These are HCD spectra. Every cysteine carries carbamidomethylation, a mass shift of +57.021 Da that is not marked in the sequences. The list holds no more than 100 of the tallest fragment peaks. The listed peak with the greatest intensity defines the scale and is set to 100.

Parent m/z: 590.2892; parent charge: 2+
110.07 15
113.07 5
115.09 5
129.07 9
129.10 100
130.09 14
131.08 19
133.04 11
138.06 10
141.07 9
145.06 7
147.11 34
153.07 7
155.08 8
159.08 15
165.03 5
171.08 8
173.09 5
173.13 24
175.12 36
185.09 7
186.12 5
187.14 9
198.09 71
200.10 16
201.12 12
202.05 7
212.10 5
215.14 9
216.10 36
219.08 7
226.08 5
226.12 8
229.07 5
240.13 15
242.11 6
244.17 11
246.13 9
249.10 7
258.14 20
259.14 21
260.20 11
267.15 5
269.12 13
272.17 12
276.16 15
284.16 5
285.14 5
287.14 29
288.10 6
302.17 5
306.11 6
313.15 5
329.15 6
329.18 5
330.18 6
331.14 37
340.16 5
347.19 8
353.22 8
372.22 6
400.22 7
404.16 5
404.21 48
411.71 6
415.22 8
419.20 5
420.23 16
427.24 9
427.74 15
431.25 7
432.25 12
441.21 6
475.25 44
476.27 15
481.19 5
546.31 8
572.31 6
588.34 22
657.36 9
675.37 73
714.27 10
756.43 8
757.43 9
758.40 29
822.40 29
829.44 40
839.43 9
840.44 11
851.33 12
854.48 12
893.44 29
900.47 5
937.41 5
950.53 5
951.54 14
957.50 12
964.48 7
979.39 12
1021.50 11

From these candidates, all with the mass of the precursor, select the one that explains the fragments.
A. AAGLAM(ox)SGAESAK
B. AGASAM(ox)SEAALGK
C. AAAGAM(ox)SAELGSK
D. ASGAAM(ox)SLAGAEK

D: ASGAAM(ox)SLAGAEK. Matching b and y ions: 2 for A, 9 for B, 1 for C and 15 for D.

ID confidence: firm, 99%
Assigned peaks:
mz,ion
147.11,y1
276.16,y2
347.19,y3
404.21,y4
475.25,y5
588.34,y6
675.37,y7
822.40,y8
411.71,y8++
893.44,y9
964.48,y10
1021.50,y11
159.08,b2
216.10,b3
287.14,b4
129.10,y1-H2O
130.09,y1-NH3
258.14,y2-H2O
329.18,y3-H2O
657.36,y7-H2O
758.40,y8-CH4SO
829.44,y9-CH4SO
957.50,y11-CH4SO
141.07,b2-H2O
198.09,b3-H2O
269.12,b4-H2O
340.16,b5-H2O
441.21,b6-CH4SO
131.08,a2
259.14,a4
200.10,int(GAA)
288.10,int(AM(ox)S-H2O)
306.11,int(AM(ox)S)
329.15,int(AGAE)
419.20,int(AM(ox)SL)